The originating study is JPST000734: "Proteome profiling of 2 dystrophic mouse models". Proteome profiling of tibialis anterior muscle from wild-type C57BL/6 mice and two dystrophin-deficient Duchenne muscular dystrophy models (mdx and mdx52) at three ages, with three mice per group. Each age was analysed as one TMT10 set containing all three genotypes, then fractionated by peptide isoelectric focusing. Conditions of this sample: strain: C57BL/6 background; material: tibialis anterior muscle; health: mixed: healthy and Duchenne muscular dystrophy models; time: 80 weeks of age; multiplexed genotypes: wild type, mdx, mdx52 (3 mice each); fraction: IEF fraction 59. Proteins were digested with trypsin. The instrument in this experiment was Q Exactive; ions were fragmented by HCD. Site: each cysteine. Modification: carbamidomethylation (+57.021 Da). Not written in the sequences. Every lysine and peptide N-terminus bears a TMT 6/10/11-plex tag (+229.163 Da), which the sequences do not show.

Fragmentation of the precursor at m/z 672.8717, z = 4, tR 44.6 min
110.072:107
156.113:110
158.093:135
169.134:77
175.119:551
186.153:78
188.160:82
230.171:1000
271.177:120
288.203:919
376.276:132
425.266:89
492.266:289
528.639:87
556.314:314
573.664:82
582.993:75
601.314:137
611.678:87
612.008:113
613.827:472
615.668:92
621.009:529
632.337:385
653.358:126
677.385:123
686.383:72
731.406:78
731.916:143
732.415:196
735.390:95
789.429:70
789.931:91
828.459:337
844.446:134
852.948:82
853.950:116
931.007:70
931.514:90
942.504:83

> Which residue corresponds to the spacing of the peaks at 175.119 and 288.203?
Gap 113.084: leucine or isoleucine (L/I), residue mass 113.084.

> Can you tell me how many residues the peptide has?
Number of residues: 17.

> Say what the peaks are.
175.119 y1 +R; 288.203 y2 +L; 632.337 y6; 731.406 y7 +V; 828.459 y8 +P; 942.504 y9 +N; 731.916 y11++ +KY; 789.429 y12++ +D; 492.266 b2 +FD; 425.266 b3++ +K; 556.314 b5++ +FN[Deamidated]; 613.827 b6++ +D; 528.639 b7+++ +K; 582.993 b8+++ +Y; 931.007 b9++ +N; 621.009 b9+++; 653.358 b10+++ +P; 686.383 b11+++ +V; 158.093 y1-NH3; 271.177 y2-NH3; 735.390 internal-DKFN[Deamidated]; 230.171 tag ion; 732.415 y11++ 13C; 789.931 y12++ 13C; 931.514 b9++ 13C

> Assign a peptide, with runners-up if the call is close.
#1 FDKFN[Deamidated]DKYNPVGASELR - confident, 98%

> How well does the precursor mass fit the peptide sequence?
With a calculated m/z of 672.8705, the error comes to +1.8 ppm.

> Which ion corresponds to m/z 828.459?
You are looking at y8 at m/z 828.459, which corresponds to the last 8 residues (PVGASELR), charge 1+.

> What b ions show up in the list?
b2, b3, b5, b6, b7, b8, b9, b10 and b11.